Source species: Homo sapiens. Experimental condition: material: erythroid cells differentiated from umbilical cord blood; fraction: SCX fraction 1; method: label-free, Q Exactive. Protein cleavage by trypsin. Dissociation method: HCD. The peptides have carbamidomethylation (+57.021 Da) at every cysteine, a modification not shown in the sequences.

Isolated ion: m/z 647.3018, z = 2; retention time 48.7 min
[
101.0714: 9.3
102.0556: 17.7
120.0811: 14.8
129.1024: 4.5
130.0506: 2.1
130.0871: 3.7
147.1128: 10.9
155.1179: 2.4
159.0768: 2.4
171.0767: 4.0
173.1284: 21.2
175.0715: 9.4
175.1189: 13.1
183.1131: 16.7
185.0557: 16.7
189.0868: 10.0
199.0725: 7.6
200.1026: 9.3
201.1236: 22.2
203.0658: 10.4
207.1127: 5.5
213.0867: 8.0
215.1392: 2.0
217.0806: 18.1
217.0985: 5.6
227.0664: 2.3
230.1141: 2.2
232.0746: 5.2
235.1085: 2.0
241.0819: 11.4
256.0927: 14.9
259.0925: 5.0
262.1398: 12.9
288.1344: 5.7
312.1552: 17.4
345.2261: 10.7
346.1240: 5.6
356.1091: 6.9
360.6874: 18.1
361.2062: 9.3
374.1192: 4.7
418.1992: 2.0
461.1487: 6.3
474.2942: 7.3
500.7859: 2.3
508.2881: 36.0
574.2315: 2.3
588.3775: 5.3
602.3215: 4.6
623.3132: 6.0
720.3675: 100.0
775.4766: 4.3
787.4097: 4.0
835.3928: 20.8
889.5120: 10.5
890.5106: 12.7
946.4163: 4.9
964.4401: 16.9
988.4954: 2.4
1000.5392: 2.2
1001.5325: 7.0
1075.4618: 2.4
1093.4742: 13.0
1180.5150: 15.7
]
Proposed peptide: LSQ[Deamidated]EDPDYGIR
Conf.: 99%
Calculated monoisotopic mass: 1292.5885 Da | Error: +0.5 ppm | Matched intensity: 66% | Bonds covered: 9 of 10 | Protein: Catalase (CAT, P04040) | Residues: 253-263 | Neutral mass: 1292.589 Da
What each peak is:
[
101.0714: 9.3 <unassigned>
102.0556: 17.7 <Imm-E>
120.0811: 14.8 <unassigned>
129.1024: 4.5 <unassigned>
130.0506: 2.1 <unassigned>
130.0871: 3.7 <unassigned>
147.1128: 10.9 <unassigned>
155.1179: 2.4 <unassigned>
159.0768: 2.4 <unassigned>
171.0767: 4.0 <unassigned>
173.1284: 21.2 <a2>
175.0715: 9.4 <unassigned>
175.1189: 13.1 <y1>
183.1131: 16.7 <b2-H2O>
185.0557: 16.7 <unassigned>
189.0868: 10.0 <SQ[Deamidated]-CO internal>
199.0725: 7.6 <SQ[Deamidated]-H2O internal>
200.1026: 9.3 <unassigned>
201.1236: 22.2 <b2>
203.0658: 10.4 <unassigned>
207.1127: 5.5 <unassigned>
213.0867: 8.0 <DP internal>
215.1392: 2.0 <unassigned>
217.0806: 18.1 <SQ[Deamidated] internal>
217.0985: 5.6 <unassigned>
227.0664: 2.3 <unassigned>
230.1141: 2.2 <unassigned>
232.0746: 5.2 <unassigned>
235.1085: 2.0 <unassigned>
241.0819: 11.4 <Q[Deamidated]E-H2O internal>
256.0927: 14.9 <unassigned>
259.0925: 5.0 <Q[Deamidated]E internal>
262.1398: 12.9 <unassigned>
288.1344: 5.7 <unassigned>
312.1552: 17.4 <y5++>
345.2261: 10.7 <y3>
346.1240: 5.6 <SQ[Deamidated]E internal>
356.1091: 6.9 <Q[Deamidated]ED-H2O internal>
360.6874: 18.1 <y6++>
361.2062: 9.3 <unassigned>
374.1192: 4.7 <Q[Deamidated]ED internal>
418.1992: 2.0 <y7++>
461.1487: 6.3 <SQ[Deamidated]ED internal>
474.2942: 7.3 <unassigned>
500.7859: 2.3 <unassigned>
508.2881: 36.0 <y4>
574.2315: 2.3 <b5>
588.3775: 5.3 <unassigned>
602.3215: 4.6 <unassigned>
623.3132: 6.0 <y5>
720.3675: 100.0 <y6>
775.4766: 4.3 <unassigned>
787.4097: 4.0 <unassigned>
835.3928: 20.8 <y7>
889.5120: 10.5 <unassigned>
890.5106: 12.7 <unassigned>
946.4163: 4.9 <y8-H2O>
964.4401: 16.9 <y8>
988.4954: 2.4 <unassigned>
1000.5392: 2.2 <unassigned>
1001.5325: 7.0 <unassigned>
1075.4618: 2.4 <y9-H2O>
1093.4742: 13.0 <y9>
1180.5150: 15.7 <y10>
]